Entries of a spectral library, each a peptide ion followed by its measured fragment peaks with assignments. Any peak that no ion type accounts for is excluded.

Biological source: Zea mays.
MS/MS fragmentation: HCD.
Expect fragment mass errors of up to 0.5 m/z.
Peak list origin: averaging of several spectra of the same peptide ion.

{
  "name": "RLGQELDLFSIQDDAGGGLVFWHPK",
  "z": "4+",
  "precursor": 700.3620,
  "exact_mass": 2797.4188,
  "msms": {"129.28": [0.114, "a1 or y1-18"], "244.19": [0.277, "y2"], "381.32": [0.141, "y3"], "455.35": [0.130, "b4"], "556.45": [0.082, "a5"], "567.39": [0.151, "y4"], "584.41": [0.376, "b5"], "585.42": [0.090, "b5 isotope"], "697.47": [0.111, "b6"], "714.48": [0.371, "y5"], "715.50": [0.134, "y5 isotope"], "764.13": [0.102, "y14^2+"], "795.54": [0.082, "y6-18 or b7-17"], "812.53": [1.000, "b7"], "813.52": [0.553, "y6"], "814.50": [0.141, "y6 isotope"], "864.27": [0.121, "y16^2+"], "925.62": [0.471, "b8"], "926.61": [0.232, "y7"], "937.69": [0.081, "y17^2+"], "1040.63": [0.107, "y9"], "1072.69": [0.124, "b9"], "1097.69": [0.235, "y10"], "1098.64": [0.108, "y10 isotope"], "1141.68": [0.202, "b10-18"], "1159.66": [0.103, "b10"], "1168.74": [0.098, "y11"], "1283.77": [0.097, "y12"], "1398.78": [0.111, "y13"]}
}
Conf.: confident

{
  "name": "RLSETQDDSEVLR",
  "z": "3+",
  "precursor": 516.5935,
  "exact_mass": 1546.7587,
  "msms": {"157.14": [1.000, "y1-18"], "175.19": [0.887, "y1"], "270.20": [0.287, "b2"], "288.27": [0.690, "y2"], "357.29": [0.258, "b3"], "387.32": [0.503, "y3"], "486.36": [0.806, "b4"], "569.41": [0.457, "b5-18"], "587.44": [0.425, "b5"], "603.42": [0.841, "y5"], "604.41": [0.335, "y5 isotope"], "630.98": [0.627, "b11^2+"], "687.50": [0.470, "b12^2+"], "718.48": [0.431, "y6"], "833.49": [0.710, "y7"], "834.57": [0.203, "y7 isotope"]}
}
Conf.: confident